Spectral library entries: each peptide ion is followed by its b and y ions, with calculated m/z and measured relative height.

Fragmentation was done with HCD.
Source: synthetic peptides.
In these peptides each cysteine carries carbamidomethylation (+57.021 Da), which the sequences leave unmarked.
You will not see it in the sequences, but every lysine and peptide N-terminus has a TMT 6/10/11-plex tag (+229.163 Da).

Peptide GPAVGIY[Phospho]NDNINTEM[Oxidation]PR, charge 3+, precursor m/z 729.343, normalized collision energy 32
<pre>
175.119,130 y1
272.172,360 y2
287.192,40 b1
419.207,140 y3
455.282,380 b3
548.250,110 y4
554.350,719 b4
611.371,999 b5
649.297,280 y5
724.456,809 b6
763.340,769 y6
876.424,140 y7
967.485,150 b7
990.467,100 y8
1081.528,50 b8
1105.494,70 y9
1196.555,90 b9
1310.598,80 b10
</pre>

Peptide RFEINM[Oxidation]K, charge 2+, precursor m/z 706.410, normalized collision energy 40
<pre>
376.276,959 y1
386.271,999 b1
533.340,200 b2
637.354,90 y3
662.382,869 b3
775.466,260 b4
889.509,350 b5
</pre>

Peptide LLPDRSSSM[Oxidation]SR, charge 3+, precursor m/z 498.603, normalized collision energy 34
<pre>
175.119,294 y1
262.151,118 y2
343.254,294 b1
412.763,411 b5(2+)
413.695,999 y7(2+)
456.338,764 b2
496.218,118 y4
499.795,59 b7(2+)
519.735,59 y9(2+)
543.311,176 b8(2+)
583.250,176 y5
616.829,176 b9(2+)
660.345,176 b10(2+)
668.418,588 b4
</pre>